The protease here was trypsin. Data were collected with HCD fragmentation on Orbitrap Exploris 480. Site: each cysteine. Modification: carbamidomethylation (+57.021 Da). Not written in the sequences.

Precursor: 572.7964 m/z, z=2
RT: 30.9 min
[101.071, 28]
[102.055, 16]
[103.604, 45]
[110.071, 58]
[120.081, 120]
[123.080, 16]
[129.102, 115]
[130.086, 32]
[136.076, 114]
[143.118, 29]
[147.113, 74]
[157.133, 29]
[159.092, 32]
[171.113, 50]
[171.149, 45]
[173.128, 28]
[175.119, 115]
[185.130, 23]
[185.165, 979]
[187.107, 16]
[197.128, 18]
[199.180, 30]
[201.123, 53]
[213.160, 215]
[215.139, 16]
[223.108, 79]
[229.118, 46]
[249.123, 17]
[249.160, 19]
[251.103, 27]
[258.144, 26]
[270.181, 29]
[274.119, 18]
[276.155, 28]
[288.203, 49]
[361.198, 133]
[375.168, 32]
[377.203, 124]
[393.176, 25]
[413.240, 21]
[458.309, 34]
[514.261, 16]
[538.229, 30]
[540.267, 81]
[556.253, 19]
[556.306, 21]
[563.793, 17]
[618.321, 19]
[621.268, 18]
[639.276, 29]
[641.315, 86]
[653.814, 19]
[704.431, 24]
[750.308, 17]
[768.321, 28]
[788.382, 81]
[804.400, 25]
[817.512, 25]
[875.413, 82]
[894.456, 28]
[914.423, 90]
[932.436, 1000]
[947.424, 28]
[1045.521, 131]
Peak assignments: 147.11: y1 +K; 276.16: y2 +E; 377.20: y3 +T; 540.27: y4 +Y; 641.32: y5 +T; 788.38: y6 +F; 875.41: y7 +S; 932.44: y8 +G; 1045.52: y9 +I; 213.16: b2 +VI; 270.18: b3 +G; 129.10: y1-H2O; 130.09: y1-NH3; 258.14: y2-H2O; 914.42: y8-H2O; 514.26: y9-H2O++; 185.17: a2; 563.79: precursor-H2O++; 143.12: int. IG-CO; 171.11: int. IG; 249.12: int. FT; 393.18: int. GSFT; 102.06: imm E; 120.08: imm F; 136.08: imm Y
Match: VIGSFTYTEK
Chance of being right: 0.99
Other possibilities: none found
Modified residues: none
Precursor error: -2.6 ppm
Matched intensity: 73%
Cleavages seen: 9 of 9
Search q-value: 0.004
Peptide ends: one end was not made by the enzyme
Order taken from the database: none